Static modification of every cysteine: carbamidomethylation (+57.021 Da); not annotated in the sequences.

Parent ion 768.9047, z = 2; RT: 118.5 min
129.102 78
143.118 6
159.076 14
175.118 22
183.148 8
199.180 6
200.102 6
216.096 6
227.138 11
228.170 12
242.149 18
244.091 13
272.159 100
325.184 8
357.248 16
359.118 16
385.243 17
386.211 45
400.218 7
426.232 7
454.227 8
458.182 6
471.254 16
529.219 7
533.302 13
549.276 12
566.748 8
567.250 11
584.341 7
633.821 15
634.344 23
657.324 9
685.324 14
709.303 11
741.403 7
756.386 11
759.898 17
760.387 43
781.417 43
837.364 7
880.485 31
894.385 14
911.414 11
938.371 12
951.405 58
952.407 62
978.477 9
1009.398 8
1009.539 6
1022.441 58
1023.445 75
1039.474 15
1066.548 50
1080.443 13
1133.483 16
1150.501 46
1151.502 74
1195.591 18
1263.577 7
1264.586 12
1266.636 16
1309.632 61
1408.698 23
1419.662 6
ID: KVNEGEVFTGSITR - 99%
Mods: none
Peak labels:
129.102 78 ?
143.118 6 ?
159.076 14 ?
175.118 22 y1
183.148 8 ?
199.180 6 ?
200.102 6 ?
216.096 6 ?
227.138 11 ?
228.170 12 b2
242.149 18 ?
244.091 13 ?
272.159 100 ?
325.184 8 b3-NH3
357.248 16 ?
359.118 16 ?
385.243 17 ?
386.211 45 ?
400.218 7 ?
426.232 7 ?
454.227 8 b4-NH3
458.182 6 ?
471.254 16 b4
529.219 7 ?
533.302 13 y5
549.276 12 ?
566.748 8 ?
567.250 11 ?
584.341 7 ?
633.821 15 ?
634.344 23 y6
657.324 9 b6
685.324 14 ?
709.303 11 ?
741.403 7 ?
756.386 11 b7
759.898 17 p-H2O^2+
760.387 43 p-NH3^2+
781.417 43 y7
837.364 7 ?
880.485 31 y8
894.385 14 ?
911.414 11 ?
938.371 12 ?
951.405 58 ?
952.407 62 ?
978.477 9 ?
1009.398 8 ?
1009.539 6 ?
1022.441 58 ?
1023.445 75 ?
1039.474 15 ?
1066.548 50 y10
1080.443 13 ?
1133.483 16 ?
1150.501 46 ?
1151.502 74 ?
1195.591 18 y11
1263.577 7 ?
1264.586 12 ?
1266.636 16 ?
1309.632 61 y12
1408.698 23 y13
1419.662 6 ?

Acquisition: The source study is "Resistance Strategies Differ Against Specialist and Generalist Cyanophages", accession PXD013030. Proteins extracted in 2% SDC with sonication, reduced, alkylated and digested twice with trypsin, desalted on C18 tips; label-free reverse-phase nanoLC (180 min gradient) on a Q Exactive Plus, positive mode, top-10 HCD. The proteins were cleaved with trypsin. Which fragmentation method? HCD.